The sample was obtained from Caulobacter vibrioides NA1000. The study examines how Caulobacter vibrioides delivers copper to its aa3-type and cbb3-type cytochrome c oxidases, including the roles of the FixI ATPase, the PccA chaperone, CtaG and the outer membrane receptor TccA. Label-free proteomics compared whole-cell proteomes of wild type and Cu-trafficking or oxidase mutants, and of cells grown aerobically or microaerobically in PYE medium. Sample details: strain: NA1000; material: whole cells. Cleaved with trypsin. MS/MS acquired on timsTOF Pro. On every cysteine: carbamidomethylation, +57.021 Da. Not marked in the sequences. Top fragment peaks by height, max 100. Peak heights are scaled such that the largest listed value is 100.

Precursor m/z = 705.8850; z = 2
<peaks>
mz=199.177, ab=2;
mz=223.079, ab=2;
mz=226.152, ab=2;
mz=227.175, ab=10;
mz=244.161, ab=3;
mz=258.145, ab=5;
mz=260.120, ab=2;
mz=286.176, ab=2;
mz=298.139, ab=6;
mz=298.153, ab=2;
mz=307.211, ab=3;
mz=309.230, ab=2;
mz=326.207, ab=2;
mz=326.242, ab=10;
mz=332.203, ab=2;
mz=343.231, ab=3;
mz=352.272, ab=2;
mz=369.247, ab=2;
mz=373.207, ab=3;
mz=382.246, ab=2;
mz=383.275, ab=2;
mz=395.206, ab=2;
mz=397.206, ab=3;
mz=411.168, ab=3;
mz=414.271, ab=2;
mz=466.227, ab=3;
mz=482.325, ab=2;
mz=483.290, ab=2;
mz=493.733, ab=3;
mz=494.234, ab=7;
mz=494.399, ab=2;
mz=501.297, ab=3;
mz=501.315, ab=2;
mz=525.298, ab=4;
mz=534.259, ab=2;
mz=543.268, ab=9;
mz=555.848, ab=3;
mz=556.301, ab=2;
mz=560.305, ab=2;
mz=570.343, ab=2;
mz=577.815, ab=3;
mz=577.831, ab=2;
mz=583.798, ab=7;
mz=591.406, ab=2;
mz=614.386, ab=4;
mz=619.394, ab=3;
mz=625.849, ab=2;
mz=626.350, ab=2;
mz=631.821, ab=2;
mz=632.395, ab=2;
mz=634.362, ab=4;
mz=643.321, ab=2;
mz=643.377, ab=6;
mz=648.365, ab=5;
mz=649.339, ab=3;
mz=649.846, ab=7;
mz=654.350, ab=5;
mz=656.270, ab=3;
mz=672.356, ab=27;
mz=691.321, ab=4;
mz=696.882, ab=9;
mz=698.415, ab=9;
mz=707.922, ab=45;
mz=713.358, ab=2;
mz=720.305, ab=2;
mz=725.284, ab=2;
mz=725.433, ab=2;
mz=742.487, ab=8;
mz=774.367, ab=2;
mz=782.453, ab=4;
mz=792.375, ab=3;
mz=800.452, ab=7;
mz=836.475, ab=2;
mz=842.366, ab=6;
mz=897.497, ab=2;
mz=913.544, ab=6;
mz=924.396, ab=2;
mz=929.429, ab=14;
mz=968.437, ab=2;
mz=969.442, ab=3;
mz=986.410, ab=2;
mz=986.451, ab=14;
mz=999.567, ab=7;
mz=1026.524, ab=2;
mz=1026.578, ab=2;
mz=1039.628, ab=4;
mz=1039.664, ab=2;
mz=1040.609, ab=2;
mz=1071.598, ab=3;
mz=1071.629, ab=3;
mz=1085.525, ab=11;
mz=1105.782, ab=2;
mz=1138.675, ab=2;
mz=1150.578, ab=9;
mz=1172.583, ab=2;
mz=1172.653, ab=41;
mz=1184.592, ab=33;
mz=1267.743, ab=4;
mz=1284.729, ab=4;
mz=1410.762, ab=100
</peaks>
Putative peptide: IIVVGHTDTSGSPK [confident, 99%]
Precursor mass error: +2.8 ppm
Share of listed intensity explained: 42%
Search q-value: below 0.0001
Precursor neutral mass: 1409.755 Da
Order not shown by the fragments: D8-K14
Identified fragments: a2+ (199.177), y2-H2O+ (226.152), b2+ (227.175), b3+ (326.242), IVVG internal (369.247), b5+ (482.325), y10++ (493.733), y11-H2O++ (534.259), y11++ (543.268), y12-H2O++ (583.798), b6+ (619.394), y13++ (649.339), y7+ (691.321), p-H2O++ (696.882), y8-H2O+ (774.367), y8+ (792.375), y9+ (929.429), y10-H2O+ (968.437), y10-NH3+ (969.442), y10+ (986.451), y11+ (1085.525), y12+ (1184.592), p+ (1410.762)